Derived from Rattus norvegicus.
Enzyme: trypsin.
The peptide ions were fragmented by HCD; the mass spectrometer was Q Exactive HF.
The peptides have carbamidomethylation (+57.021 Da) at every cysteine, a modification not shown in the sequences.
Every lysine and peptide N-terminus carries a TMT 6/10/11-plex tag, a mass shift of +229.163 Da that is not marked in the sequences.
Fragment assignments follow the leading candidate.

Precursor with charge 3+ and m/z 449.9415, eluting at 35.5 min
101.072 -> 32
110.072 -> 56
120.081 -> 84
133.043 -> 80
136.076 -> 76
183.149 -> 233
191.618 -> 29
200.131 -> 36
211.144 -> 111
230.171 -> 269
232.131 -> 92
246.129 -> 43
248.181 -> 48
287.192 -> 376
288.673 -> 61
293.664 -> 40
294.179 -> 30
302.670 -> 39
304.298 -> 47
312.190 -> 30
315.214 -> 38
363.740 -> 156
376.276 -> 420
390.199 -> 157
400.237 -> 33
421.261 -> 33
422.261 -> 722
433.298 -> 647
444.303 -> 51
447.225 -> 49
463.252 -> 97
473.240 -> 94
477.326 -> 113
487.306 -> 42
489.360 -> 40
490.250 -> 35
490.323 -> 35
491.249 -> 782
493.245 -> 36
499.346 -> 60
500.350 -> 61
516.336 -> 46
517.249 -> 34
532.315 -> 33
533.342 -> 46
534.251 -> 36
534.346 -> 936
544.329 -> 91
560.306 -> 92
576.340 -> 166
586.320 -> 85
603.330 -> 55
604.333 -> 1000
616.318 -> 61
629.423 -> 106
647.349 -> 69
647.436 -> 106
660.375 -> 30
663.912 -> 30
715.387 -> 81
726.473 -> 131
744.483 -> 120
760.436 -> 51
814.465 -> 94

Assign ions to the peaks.
133.043 imm C(cam)
183.149 internal LP-CO
211.144 internal LP
230.171 intact tag
312.190 internal TLP
315.214 y4-H2O++
363.740 y5-H2O++
376.276 y1
390.199 b1
433.298 y2
463.252 a2
473.240 b2-H2O
491.249 b2
516.336 y3-H2O
534.346 y3
576.340 a3
586.320 b3-H2O
604.333 b3
629.423 y4-H2O
647.436 y4
726.473 y5-H2O
744.483 y5
814.465 b5

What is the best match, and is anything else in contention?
{"CTLPLTGK": "secure"}

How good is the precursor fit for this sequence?
The calculated value is m/z 449.9405, and the resulting error is +2.2 ppm.

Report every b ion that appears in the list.
b1, b2, b3 and b5.